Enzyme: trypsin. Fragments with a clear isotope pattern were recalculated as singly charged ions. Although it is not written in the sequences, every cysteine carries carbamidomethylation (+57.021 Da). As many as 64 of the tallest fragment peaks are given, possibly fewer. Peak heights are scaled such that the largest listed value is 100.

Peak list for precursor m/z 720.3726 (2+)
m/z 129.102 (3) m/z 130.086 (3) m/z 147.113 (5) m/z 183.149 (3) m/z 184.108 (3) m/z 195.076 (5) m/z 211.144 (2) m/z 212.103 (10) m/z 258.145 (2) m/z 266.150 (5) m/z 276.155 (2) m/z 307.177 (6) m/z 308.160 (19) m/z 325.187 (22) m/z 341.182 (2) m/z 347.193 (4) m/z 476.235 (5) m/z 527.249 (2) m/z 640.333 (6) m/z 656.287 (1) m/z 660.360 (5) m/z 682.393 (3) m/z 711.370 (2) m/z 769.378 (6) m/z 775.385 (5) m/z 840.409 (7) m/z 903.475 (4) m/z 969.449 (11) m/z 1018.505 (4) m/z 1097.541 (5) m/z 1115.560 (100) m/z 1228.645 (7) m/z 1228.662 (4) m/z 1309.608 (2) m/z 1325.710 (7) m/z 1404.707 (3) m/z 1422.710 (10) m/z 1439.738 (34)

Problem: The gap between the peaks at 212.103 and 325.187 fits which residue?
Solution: Spacing 113.084 -> leucine or isoleucine (L/I), residue mass 113.084.

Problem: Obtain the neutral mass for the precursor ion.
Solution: By the relation M = (m/z − 1.00728) × 2, M is 1438.731 Da.

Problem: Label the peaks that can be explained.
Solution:
| m/z | ion |
|---|---|
| 129.102 | y1-H2O |
| 130.086 | y1-NH3 |
| 147.113 | y1 |
| 183.149 | int PL-CO |
| 184.108 | a2 |
| 195.076 | b2-NH3 |
| 211.144 | int PL |
| 212.103 | b2 |
| 258.145 | y2-H2O |
| 276.155 | y2 |
| 307.177 | b3-H2O |
| 308.160 | b3-NH3 |
| 325.187 | b3 |
| 341.182 | int PDK |
| 347.193 | y3 |
| 476.235 | y4 |
| 527.249 | int PDKDA |
| 640.333 | int PDKDAI |
| 660.360 | y6 |
| 711.370 | p-H2O++ |
| 775.385 | y7 |
| 903.475 | y8 |
| 1018.505 | y9 |
| 1097.541 | y10-H2O |
| 1115.560 | y10 |
| 1228.645 | y11 |
| 1439.738 | p |

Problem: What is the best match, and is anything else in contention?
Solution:
- NPLPDKDAIEAEK: 99%

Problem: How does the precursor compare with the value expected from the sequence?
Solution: Calc. m/z 720.3725, error +0.2 ppm.